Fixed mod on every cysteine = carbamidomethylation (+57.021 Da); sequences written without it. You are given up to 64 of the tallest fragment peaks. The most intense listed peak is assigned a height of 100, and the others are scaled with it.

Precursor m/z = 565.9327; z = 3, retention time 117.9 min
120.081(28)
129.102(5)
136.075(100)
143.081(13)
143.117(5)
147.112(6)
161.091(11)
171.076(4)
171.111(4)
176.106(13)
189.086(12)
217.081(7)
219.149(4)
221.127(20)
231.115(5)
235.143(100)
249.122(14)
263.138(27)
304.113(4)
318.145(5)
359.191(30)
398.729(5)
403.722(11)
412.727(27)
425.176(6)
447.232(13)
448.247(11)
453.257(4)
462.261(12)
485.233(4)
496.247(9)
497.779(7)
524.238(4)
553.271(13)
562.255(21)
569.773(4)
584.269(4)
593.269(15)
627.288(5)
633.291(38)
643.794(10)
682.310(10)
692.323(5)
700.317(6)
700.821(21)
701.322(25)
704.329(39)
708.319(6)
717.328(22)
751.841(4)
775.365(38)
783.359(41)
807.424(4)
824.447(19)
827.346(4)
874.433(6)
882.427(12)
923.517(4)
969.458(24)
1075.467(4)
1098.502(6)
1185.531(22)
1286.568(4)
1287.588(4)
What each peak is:
147.112: y(1)
359.191: y(3)
496.247: y(4)
553.271: y(5)
682.310: y(6)
783.359: y(7)
882.427: y(8)
969.458: y(9)
485.233: y(9)²⁺
1098.502: y(10)
1185.531: y(11)
593.269: y(11)²⁺
1286.568: y(12)
643.794: y(12)²⁺
717.328: y(13)²⁺
263.138: b(2)
129.102: y(1)-H2O
584.269: y(11)-H2O²⁺
708.319: y(13)-H2O²⁺
235.143: a(2)
161.091: int. TS-CO
171.076: int. TS-H2O
189.086: int. TS
217.081: int. SE
221.127: int. FT-CO
249.122: int. FT
304.113: int. SES
425.176: int. TEGH
120.081: imm(F)
136.075: imm(Y)
Proposed peptides:
* YVFTSESVTEGHPDK: almost certain, 99%
Elemental formula: C75H110N18O27 | Explained intensity: 59% | Bond coverage: 12 of 14 | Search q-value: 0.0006 | Observed mass: 1694.776 Da

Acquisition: Digestion protease: trypsin. Note that the data were acquired on Q Exactive with HCD fragmentation.